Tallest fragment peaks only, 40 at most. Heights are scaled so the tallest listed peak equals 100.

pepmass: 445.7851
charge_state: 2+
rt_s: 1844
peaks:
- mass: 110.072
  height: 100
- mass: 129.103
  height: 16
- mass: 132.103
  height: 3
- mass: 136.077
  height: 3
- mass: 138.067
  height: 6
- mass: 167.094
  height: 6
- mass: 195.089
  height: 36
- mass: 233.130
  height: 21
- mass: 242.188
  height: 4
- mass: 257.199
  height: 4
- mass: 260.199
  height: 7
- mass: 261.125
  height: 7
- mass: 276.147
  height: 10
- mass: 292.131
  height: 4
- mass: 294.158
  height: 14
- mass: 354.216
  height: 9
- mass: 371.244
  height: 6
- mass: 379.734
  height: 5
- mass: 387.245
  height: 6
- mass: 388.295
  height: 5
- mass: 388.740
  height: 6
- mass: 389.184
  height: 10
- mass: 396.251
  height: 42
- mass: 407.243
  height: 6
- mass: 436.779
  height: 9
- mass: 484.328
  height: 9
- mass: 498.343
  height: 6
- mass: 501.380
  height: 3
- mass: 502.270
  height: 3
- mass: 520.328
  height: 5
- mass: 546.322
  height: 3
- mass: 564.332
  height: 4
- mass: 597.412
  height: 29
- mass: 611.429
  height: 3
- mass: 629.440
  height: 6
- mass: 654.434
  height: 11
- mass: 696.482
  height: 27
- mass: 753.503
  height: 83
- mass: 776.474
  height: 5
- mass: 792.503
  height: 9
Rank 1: HGVILPRV
Match confidence: 99%
Modified residues: none; Calculated monoisotopic mass: 889.5498 Da; Precursor error: +6.6 ppm; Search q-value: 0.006; Species: Homo sapiens
Assigned peaks:
371.244 y3 +PRV
484.328 y4 +L
597.412 y5 +I
696.482 y6 +V
753.503 y7 +G
195.089 b2 +HG
294.158 b3 +V
407.243 b4 +I
520.328 b5 +L
387.245 b7(2+) +PR
354.216 y3-17
276.147 b3-18
167.094 a2
436.779 p-18(2+)
110.072 Imm-H

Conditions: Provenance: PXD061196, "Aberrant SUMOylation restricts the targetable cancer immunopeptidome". Sample organism: Homo sapiens. Sample details: strain: Karpas-1106P; material: cells (cell line); health: primary mediastinal large B-cell lymphoma; extract: HLA class-I bound peptides (W6/32 immunopurification). Prep note: protease digestion skipped. For these measurements the instrument was Q Exactive and fragmentation was done by HCD.